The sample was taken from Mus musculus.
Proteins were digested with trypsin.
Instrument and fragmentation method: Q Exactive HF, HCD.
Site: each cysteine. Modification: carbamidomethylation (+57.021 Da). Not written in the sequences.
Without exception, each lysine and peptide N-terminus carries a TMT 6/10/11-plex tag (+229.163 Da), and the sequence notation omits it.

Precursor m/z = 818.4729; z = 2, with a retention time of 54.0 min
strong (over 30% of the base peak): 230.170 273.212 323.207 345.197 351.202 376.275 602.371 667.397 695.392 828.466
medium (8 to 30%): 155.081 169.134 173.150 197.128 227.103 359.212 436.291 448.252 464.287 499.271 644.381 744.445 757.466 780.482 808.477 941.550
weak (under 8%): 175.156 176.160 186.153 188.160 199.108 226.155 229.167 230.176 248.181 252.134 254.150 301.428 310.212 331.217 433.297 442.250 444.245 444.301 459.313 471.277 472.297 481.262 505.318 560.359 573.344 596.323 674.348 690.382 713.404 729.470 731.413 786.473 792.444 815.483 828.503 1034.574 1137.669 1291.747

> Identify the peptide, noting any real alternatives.
- DPGPVIPEPEK [confident]

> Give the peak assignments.
155.08: PG internal, 169.13: PV-CO internal, 197.13: PV internal, 199.11: PE-CO internal, 227.10: PE internal, 230.17: cleaved tag, 252.13: PGP internal, 254.15: GPV internal, 310.21: PVI internal, 345.20: b1, 351.20: PGPV internal, 376.28: y1, 442.25: b2, 464.29: PGPVI internal, 471.28: y6++, 481.26: b3-H2O, 499.27: b3, 505.32: y2, 596.32: b4, 602.37: y3, 667.40: a5, 695.39: b5, 713.40: y4-H2O, 731.41: y4, 780.48: a6, 808.48: b6, 828.47: y5, 941.55: y6, 1034.57: b8, 1137.67: y8, 1291.75: y10

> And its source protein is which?
Microtubule-associated protein 6 (Map6, Q7TSJ2), residues 718 to 728.

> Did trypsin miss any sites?
It has none.